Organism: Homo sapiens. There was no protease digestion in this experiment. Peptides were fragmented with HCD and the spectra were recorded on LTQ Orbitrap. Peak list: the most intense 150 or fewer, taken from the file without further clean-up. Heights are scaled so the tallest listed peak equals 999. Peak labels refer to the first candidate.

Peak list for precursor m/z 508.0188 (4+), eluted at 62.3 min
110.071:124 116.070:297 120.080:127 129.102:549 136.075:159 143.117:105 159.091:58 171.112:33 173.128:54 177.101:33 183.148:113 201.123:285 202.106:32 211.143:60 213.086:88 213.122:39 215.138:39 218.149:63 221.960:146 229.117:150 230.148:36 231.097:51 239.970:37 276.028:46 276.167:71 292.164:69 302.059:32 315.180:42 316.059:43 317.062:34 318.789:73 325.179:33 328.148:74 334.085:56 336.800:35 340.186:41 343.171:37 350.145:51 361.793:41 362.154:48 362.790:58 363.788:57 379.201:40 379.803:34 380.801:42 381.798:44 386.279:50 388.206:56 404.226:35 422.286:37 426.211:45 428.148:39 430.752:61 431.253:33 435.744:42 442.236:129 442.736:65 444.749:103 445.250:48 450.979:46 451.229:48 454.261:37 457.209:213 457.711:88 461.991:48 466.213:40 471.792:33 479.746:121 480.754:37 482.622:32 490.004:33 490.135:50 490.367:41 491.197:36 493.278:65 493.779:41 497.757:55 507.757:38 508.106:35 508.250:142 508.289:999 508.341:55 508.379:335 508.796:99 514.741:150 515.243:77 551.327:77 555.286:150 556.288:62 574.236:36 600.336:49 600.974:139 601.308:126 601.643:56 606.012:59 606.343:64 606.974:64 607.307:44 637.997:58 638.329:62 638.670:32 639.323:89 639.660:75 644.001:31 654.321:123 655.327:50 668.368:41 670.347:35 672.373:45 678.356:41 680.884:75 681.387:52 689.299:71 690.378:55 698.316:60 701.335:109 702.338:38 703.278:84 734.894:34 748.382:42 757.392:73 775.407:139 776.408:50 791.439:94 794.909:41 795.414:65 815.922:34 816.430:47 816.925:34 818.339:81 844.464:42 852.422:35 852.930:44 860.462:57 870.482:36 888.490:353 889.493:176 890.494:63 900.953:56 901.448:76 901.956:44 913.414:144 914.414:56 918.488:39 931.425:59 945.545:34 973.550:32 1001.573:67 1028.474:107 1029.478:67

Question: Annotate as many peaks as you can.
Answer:
ion	m/z
y1+	116.070
y2+	231.097
y3+	328.148
y6+	689.299
y7+	818.339
y8+	931.425
y8++	466.213
y9+	1028.474
y9++	514.741
y16+++	606.974
y17+++	639.323
y17++++	479.746
b2+	211.143
b8+	888.490
b8++	444.749
b9+	1001.573
y2-H2O+	213.086
y8-H2O+	913.414
y8-H2O++	457.209
y16-H2O++	900.953
y16-NH3++	901.448
b8-H2O+	870.482
b8-H2O++	435.744
a2+	183.148
internal-PLE	340.186
internal-HPD	350.145
internal-SHH	362.154
internal-ESHH	491.197
internal-PLESHH	701.335
imm H	110.071
imm F	120.080
b8++ 13C	445.250
y8-H2O++ 13C	457.711
y9++ 13C	515.243
y16+++ 13C	607.307
y17+++ 13C	639.660
internal-PLESHH 13C	702.338
b8+ 13C	889.493
b8+ 13C2	890.494
y16-NH3++ 13C	901.956
y8-H2O+ 13C	914.414
y9+ 13C	1029.478

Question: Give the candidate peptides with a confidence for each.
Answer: LPSFRVSTLPLESHHPDP
Probability correct: 0.99
Looks chimeric with: VEGIYKVEIDTKSYWKA, 4+, precursor 508.02. Ions: y2+ 218.149, b2+ 229.117, y3+ 404.226, y5+ 654.321, b6+ 690.378, b8+ 918.488